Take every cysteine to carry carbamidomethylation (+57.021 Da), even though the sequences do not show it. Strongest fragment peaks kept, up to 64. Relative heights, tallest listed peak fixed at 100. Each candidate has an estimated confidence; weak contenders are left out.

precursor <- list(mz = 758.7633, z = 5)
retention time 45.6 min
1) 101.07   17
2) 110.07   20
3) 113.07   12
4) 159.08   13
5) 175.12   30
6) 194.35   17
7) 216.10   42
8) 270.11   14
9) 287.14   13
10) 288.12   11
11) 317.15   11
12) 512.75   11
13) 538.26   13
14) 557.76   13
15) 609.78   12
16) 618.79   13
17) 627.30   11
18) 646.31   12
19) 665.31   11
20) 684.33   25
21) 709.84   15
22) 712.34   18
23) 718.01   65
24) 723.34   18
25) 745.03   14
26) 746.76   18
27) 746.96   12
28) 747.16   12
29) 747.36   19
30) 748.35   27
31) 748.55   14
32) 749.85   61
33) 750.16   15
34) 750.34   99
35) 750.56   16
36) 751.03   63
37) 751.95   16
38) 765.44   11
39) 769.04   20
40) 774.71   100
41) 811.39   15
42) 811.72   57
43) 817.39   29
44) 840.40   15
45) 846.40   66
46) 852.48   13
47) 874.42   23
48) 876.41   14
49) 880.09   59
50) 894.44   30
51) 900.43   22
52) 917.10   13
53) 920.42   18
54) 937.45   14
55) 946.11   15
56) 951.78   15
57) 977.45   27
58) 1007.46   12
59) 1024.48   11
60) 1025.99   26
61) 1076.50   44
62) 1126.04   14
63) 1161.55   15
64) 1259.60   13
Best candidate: GTEIHGQGR[Deamidated]SQTSQAVTGGHTQIQAGSHTETVEQDR
Certainty: 0.60
Not ruled out: GTEIHGQ[Deamidated]GRSQTSQAVTGGHTQIQAGSHTETVEQDR [0.25]; GTEIHGQGRSQTSQAVTGGHTQIQAGSHTETVEQDR picked at isotope +1 [0.10]
Precursor neutral mass: 3788.780 Da
Peak annotations (best match): 101.07 = imm. Q | 110.07 = imm. H | 159.08 = b2 | 175.12 = y1 | 216.10 = int. SQ | 270.11 = b3-H2O | 287.14 = int. SQA | 288.12 = b3 | 317.15 = int. SQT | 512.75 = b10 2+ | 538.26 = b5 | 557.76 = y9 2+ | 618.79 = b12-NH3 2+ | 627.30 = b12 2+ | 646.31 = y5 | 665.31 = y12 2+ | 684.33 = y19 3+ | 718.01 = y20 3+ | 723.34 = b7 | 747.36 = y6 | 751.03 = y21 3+ | 774.71 = y22 3+ | 811.39 = b16-NH3 2+ | 817.39 = y23 3+ | 846.40 = y24 3+ | 876.41 = y7 | 880.09 = y25 3+ | 900.43 = y16 2+ | 920.42 = b9-NH3 | 937.45 = b9 | 951.78 = y27 3+ | 977.45 = y8 | 1007.46 = b10-NH3 | 1024.48 = b10 | 1025.99 = y19 2+ | 1076.50 = y20 2+ | 1126.04 = y21 2+ | 1161.55 = y22 2+

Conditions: Organism(s): Homo sapiens. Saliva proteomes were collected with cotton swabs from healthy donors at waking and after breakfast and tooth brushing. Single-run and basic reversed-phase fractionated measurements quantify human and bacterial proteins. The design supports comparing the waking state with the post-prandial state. Sample conditions: material: saliva; clinical group: healthy; fraction: 8. The proteins were cleaved with trypsin. Fragmentation | HCD.